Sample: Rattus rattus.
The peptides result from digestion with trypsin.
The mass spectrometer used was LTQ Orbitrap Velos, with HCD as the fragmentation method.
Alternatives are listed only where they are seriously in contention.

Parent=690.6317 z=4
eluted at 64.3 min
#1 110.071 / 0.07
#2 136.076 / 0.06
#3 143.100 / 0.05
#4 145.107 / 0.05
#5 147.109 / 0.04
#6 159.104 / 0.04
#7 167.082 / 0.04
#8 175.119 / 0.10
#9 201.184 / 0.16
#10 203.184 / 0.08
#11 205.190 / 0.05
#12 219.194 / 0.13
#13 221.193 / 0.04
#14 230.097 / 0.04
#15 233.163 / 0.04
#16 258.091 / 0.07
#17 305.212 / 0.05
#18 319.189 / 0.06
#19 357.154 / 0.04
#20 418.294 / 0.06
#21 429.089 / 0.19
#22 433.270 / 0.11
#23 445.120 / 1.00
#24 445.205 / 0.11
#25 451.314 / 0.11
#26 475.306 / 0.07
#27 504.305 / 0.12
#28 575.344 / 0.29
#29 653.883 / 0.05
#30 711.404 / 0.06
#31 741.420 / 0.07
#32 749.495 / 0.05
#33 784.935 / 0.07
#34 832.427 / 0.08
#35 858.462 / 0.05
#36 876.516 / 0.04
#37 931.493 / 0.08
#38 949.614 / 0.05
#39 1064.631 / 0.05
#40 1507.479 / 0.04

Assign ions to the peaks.
175.12 = y1 | 749.50 = y4 | 949.61 = y6 | 475.31 = y6++ | 1064.63 = y7 | 653.88 = y9++ | 711.40 = y10++ | 784.94 = y11++ | 858.46 = y12++ | 433.27 = b1 | 504.31 = b2 | 575.34 = b3 | 832.43 = b5 | 931.49 = b6 | 357.15 = internal PC(+57.02)V | 305.21 = intact tag

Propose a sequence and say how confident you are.
- (+304.21)-QAAPC(+57.02)VLFFDELDSIAK(+304.21)AR (99%)